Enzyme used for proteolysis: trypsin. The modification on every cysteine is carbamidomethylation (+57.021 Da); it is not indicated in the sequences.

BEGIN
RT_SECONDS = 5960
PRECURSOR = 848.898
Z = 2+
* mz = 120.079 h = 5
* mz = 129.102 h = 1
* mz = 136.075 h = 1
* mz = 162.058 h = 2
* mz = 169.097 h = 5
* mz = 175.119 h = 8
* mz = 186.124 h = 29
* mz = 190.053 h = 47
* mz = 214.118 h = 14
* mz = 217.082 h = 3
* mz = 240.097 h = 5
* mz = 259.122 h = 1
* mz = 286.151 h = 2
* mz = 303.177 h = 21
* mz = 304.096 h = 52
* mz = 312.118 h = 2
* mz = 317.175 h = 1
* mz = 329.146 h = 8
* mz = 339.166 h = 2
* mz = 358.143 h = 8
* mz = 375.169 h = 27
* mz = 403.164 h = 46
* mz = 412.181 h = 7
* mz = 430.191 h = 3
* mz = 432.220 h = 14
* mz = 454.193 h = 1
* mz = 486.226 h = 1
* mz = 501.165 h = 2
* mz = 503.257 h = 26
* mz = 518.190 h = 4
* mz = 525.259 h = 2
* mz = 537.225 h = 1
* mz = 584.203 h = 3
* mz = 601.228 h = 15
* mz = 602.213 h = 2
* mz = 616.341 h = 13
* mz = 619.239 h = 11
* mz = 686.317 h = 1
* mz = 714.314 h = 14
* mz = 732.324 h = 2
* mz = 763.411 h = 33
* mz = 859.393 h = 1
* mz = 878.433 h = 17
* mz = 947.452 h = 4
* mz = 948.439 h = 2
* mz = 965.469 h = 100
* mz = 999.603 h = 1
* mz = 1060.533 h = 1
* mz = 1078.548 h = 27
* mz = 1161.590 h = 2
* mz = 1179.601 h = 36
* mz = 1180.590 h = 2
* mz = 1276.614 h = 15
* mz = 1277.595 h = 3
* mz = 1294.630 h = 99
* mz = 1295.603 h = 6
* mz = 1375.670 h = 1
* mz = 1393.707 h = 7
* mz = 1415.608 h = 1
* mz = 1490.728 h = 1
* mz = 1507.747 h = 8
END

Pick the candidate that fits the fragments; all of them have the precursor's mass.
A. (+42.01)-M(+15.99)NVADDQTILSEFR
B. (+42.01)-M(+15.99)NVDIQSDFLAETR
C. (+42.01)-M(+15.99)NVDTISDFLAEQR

C
b and y ions matched in the spectrum: 7 for A, 9 for B and 19 for C.

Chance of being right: 99%
Fragment matches:
- immonium F, 120.079
- a1+, 162.058
- y1+, 175.119
- int(NV-CO), 186.124
- b1+, 190.053
- int(NV), 214.118
- int(DT), 217.082
- b2-CH4SO+, 240.097
- y2-NH3+, 286.151
- y2+, 303.177
- b2+, 304.096
- int(NVD), 329.146
- b3-CH4SO+, 339.166
- a3+, 375.169
- b3+, 403.164
- int(NVDT), 430.191
- y3+, 432.220
- b4-CH4SO+, 454.193
- y4-NH3+, 486.226
- b4-NH3+, 501.165
- y4+, 503.257
- b4+, 518.190
- b5-H2O+, 601.228
- b5-NH3+, 602.213
- y5+, 616.341
- b5+, 619.239
- b6-H2O+, 714.314
- b6+, 732.324
- y6+, 763.411
- y7+, 878.433
- y8-H2O+, 947.452
- y8-NH3+, 948.439
- y8+, 965.469
- y9-H2O+, 1060.533
- y9+, 1078.548
- y10-H2O+, 1161.590
- y10+, 1179.601
- y11-H2O+, 1276.614
- y11-NH3+, 1277.595
- y11+, 1294.630
- y12+, 1393.707
- y13+, 1507.747